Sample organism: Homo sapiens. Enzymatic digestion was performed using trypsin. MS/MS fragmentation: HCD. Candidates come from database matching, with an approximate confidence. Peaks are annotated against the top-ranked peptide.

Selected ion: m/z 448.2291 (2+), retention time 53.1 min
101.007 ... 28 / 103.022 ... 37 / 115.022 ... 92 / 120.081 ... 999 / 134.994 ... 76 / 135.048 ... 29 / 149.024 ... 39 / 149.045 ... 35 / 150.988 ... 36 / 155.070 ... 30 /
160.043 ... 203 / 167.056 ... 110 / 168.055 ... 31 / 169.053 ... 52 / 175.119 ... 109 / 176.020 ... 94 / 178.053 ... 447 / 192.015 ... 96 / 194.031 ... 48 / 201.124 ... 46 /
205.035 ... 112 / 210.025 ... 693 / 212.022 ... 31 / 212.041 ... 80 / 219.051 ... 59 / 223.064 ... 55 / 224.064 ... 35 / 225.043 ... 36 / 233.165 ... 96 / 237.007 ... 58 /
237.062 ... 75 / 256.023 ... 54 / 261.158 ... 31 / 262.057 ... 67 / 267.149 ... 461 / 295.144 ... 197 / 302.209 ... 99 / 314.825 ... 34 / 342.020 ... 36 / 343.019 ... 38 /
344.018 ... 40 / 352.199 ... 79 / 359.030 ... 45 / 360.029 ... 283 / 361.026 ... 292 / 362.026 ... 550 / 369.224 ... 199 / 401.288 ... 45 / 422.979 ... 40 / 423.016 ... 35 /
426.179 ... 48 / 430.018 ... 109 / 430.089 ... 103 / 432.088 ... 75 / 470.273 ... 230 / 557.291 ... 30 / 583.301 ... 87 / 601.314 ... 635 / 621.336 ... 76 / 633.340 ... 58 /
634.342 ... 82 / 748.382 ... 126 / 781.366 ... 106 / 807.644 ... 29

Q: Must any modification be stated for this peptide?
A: No modification to report.

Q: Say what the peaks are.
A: [(175.119, "y1"), (369.224, "y3"), (470.273, "y4"), (601.314, "y5"), (748.382, "y6"), (295.144, "b2"), (352.199, "y3-NH3"), (583.301, "y5-H2O"), (267.149, "a2"), (120.081, "imm F")]

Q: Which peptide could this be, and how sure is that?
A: FFMTPPR
Posterior probability: 0.99
Lower-ranked matches: none

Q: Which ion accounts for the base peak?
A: The m/z 120.081 peak is imm F, meaning the immonium ion of phenylalanine.

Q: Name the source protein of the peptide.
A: Protein lin-9 homolog (LIN9, Q5TKA1), residues 294 to 300.